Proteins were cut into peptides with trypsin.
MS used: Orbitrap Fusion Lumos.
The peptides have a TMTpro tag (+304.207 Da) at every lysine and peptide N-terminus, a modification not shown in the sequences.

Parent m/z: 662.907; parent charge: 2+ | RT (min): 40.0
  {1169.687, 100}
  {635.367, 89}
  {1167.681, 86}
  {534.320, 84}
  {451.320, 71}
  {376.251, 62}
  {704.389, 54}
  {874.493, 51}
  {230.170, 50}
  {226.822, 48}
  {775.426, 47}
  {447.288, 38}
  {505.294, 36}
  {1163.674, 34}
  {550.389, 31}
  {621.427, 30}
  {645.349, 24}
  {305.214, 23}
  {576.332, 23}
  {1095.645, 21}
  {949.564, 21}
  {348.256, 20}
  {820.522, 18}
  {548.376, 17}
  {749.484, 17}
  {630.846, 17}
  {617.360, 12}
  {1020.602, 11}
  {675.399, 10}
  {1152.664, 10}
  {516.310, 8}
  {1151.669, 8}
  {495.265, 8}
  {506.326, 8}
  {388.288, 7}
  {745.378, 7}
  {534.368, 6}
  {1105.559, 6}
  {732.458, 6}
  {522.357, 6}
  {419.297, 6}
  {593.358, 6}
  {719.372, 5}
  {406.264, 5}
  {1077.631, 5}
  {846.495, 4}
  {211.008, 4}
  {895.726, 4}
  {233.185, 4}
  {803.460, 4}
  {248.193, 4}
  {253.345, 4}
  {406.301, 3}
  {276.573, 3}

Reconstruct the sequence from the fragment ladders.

A neutral mass of 1323.799 Da follows from the precursor at m/z 662.907 with charge 2+.

y ladder from the C-terminus, baseline water + proton = 19.018:
y1 451.320: +432.302 = K(+304.21)
y2 550.389: +99.069 = V
y3 621.427: +71.038 = A
y4 749.484: +128.057 = Q
y5 820.522: +71.038 = A
y6 949.564: +129.042 = E
From the last y ion up to MH+: 375.24 = A with the terminal +304.21

b ladder from the N-terminus, baseline proton = 1.007:
b1 376.251: +375.244 = A with the terminal +304.21
b2 505.294: +129.043 = E
b3 576.332: +71.038 = A
b4 704.389: +128.057 = Q
b5 775.426: +71.037 = A
b6 874.493: +99.067 = V
Going from the last b ion to the whole peptide (MH+ minus water): 432.30 = K(+304.21)

Spectrum assigned to AEAQAVK (calc. 1323.801 Da).

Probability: 99%
Assignments: whole tag 305.214 | a1 348.256 | b1 376.251 | y1 451.320 | b2 505.294 | y2 550.389 | b3 576.332 | y3 621.427 | b4 704.389 | y4-NH3 732.458 | y4 749.484 | b5 775.426 | y5 820.522 | a6 846.495 | b6 874.493 | y6 949.564